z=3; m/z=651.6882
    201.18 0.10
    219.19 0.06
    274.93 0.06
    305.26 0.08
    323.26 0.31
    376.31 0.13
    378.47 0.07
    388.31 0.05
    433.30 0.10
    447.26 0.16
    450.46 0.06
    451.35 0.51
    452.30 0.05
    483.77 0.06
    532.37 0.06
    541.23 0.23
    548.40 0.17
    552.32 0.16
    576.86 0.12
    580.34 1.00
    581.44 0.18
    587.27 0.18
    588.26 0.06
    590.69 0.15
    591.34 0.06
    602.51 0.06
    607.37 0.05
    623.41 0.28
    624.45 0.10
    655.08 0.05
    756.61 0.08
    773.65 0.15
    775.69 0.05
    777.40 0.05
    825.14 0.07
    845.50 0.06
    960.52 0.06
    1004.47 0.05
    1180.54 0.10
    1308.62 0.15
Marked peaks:
451.35,y1 +K[iTRAQ8plex]
548.40,y2 +P
274.93,y2++
323.26,y3++ +P
773.65,y4 +Q
825.14,y9++
305.26,b2 +[Acetyl]-M[Oxidation]D
483.77,b5++ +TQK[iTRAQ8plex]
541.23,b6++ +D
1180.54,b7 +V
590.69,b7++
1308.62,b8 +Q
655.08,b8++
433.30,y1-H2O
756.61,y4-NH3
532.37,b6-H2O++
452.30,y1 isotope
Top hit: [Acetyl]-M[Oxidation]DTQK[iTRAQ8plex]DVQPPK[iTRAQ8plex], almost certain
Modified residues: acetylation on the N-terminus, oxidation on M1, an iTRAQ 8-plex tag on K5 and an iTRAQ 8-plex tag on K11
Calculated mass: 1952.0498 Da
Precursor error: -3.6 ppm
Cleavages seen: 7 of 10
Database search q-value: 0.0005
From protein: DNA-directed RNA polymerases I, II, and III subunit RPABC4 (Polr2k, A6HR24)
Protein positions: 1-11
Precursor neutral mass: 1952.043 Da
Order not shown by the fragments: M1-D2, T3-K5

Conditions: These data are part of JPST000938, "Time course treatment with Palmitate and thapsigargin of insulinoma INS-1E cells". The material is from Rattus rattus. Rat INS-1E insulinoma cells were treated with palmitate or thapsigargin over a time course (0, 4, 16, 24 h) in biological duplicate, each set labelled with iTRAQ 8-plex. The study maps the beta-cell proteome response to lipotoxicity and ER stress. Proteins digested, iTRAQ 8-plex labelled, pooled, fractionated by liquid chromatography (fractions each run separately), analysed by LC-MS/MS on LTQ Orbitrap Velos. Sample details: material: INS-1E insulinoma cells; strain: INS-1E. The protease used was trypsin. The mass spectrometer used was LTQ Orbitrap Velos, with CID as the fragmentation method. Fragment m/z values are accurate only to about 0.5.